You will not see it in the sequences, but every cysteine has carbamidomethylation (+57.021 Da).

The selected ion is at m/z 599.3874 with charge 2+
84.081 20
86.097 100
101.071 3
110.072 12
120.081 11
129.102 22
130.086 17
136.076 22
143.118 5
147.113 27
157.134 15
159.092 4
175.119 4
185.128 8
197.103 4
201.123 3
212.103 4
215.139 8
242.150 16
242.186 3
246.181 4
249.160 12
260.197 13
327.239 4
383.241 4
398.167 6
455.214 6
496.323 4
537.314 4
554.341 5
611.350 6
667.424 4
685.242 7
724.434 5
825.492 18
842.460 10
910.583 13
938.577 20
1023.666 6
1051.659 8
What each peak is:
y1 147.113
y2 260.197
b5 554.341
b6 667.424
b8 825.492
b9 938.577
b10 1051.659
y1-H2O 129.102
y1-NH3 130.086
y2-H2O 242.186
b2-NH3 197.103
b5-NH3 537.314
a9 910.583
a10 1023.666
int(LT) 215.139
imm. K-NH3 84.081
imm. L/I 86.097
Likeliest peptide: GRLNLLTGLLK, confident
PTMs: none
Calculated mass: 1196.7605 Da
Matched intensity: 63%
Measured neutral mass: 1196.760 Da

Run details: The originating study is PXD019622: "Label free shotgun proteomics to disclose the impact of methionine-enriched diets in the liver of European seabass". Taxon: Dicentrarchus labrax. Conditions of this sample: material: liver; time: 85 days of feeding. Cleaved with trypsin. Instrument of acquisition: Q Exactive.